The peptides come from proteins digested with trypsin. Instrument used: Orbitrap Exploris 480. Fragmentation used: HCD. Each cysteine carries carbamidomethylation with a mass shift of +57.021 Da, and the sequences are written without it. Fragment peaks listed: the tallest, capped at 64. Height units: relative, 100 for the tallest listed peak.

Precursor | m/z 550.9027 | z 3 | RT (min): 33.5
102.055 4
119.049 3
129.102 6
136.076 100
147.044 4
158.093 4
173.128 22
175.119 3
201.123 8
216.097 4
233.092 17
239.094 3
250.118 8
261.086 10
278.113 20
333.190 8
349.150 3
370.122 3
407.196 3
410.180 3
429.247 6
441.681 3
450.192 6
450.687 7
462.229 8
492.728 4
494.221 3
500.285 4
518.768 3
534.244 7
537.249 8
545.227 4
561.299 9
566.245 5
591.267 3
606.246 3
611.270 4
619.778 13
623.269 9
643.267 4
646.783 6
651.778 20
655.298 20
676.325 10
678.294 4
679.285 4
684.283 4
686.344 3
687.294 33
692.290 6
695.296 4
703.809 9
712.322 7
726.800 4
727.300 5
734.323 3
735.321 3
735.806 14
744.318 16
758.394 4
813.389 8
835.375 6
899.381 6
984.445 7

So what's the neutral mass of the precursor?
1649.686 Da [(m/z − 1.00728) × 3].

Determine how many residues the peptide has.
Residues: 15.

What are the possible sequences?
YNAGNM(+15.99)GNHDVETGR
Estimated probability: 0.99

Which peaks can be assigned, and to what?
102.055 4 immonium E
119.049 3 unknown
129.102 6 unknown
136.076 100 immonium Y
147.044 4 unknown
158.093 4 y1-NH3
173.128 22 unknown
175.119 3 y1
201.123 8 unknown
216.097 4 unknown
233.092 17 unknown
239.094 3 unknown
250.118 8 a2
261.086 10 b2-NH3
278.113 20 b2
333.190 8 y3
349.150 3 b3
370.122 3 unknown
407.196 3 y7++
410.180 3 unknown
429.247 6 unknown
441.681 3 unknown
450.192 6 unknown
450.687 7 unknown
462.229 8 y4
492.728 4 y9++
494.221 3 unknown
500.285 4 unknown
518.768 3 unknown
534.244 7 y10-CH4SO++
537.249 8 unknown
545.227 4 parent-NH3+++
561.299 9 y5
566.245 5 y10++
591.267 3 y11-CH4SO++
606.246 3 unknown
611.270 4 unknown
619.778 13 y12-CH4SO++
623.269 9 y11++
643.267 4 y12-NH3++
646.783 6 unknown
651.778 20 y12++
655.298 20 y13-CH4SO++
676.325 10 y6
678.294 4 y13-H2O++
679.285 4 unknown
684.283 4 unknown
686.344 3 unknown
687.294 33 y13++
692.290 6 unknown
695.296 4 unknown
703.809 9 unknown
712.322 7 y14-CH4SO++
726.800 4 unknown
727.300 5 unknown
734.323 3 unknown
735.321 3 y14-H2O++
735.806 14 y14-NH3++
744.318 16 y14++
758.394 4 unknown
813.389 8 y7
835.375 6 unknown
899.381 6 unknown
984.445 7 y9